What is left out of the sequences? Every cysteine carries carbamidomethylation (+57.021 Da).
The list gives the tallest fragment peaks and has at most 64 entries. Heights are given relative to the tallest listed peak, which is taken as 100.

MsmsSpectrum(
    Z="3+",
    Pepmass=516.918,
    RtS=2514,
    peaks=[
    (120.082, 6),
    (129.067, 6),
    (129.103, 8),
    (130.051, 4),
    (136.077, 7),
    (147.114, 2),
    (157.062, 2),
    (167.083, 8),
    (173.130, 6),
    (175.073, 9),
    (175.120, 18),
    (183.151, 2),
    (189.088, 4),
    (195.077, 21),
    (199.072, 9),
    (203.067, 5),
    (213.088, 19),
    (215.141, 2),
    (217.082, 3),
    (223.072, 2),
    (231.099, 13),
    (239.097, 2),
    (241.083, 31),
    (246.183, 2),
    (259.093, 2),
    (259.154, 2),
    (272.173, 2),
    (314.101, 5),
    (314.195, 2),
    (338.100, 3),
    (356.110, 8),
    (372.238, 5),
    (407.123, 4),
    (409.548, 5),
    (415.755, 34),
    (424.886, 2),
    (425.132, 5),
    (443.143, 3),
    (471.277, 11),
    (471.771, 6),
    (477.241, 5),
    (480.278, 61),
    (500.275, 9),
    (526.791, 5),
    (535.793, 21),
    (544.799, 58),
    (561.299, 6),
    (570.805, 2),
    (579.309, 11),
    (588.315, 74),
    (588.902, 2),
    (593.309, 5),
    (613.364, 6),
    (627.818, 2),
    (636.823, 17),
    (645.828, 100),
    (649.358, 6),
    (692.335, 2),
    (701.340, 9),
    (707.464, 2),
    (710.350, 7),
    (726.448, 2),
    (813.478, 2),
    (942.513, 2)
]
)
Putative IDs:
* EEDSEESLLWRR (confidence 99%)
Calculated mass: 1547.7216 Da; Explained intensity: 76%; Bond coverage: 9 of 11; Precursor neutral mass: 1547.732 Da
Explained peaks:
- int. DS-CO, 175.07
- y(1)+, 175.12
- int. SE-CO, 189.09
- int. SE-H2O, 199.07
- int. DS, 203.07
- int. SE, 217.08
- a(2)+, 231.10
- b(2)-H2O+, 241.08
- b(2)+, 259.09
- y(3)++, 259.15
- y(2)-NH3+, 314.20
- b(3)-H2O+, 356.11
- y(5)++, 372.24
- y(6)++, 415.76
- b(4)-H2O+, 443.14
- y(7)-H2O++, 471.28
- y(7)++, 480.28
- y(3)-NH3+, 500.28
- y(8)-H2O++, 535.79
- y(8)++, 544.80
- y(9)-H2O++, 579.31
- y(9)++, 588.32
- y(4)-NH3+, 613.36
- y(10)-H2O++, 636.82
- y(10)++, 645.83
- y(11)-H2O++, 701.34
- y(11)++, 710.35
- y(5)-NH3+, 726.45
- y(6)-NH3+, 813.48
- y(7)-NH3+, 942.51

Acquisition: Taxon: Homo sapiens. Proteins were subjected to digestion with trypsin. Peptides were fragmented with HCD.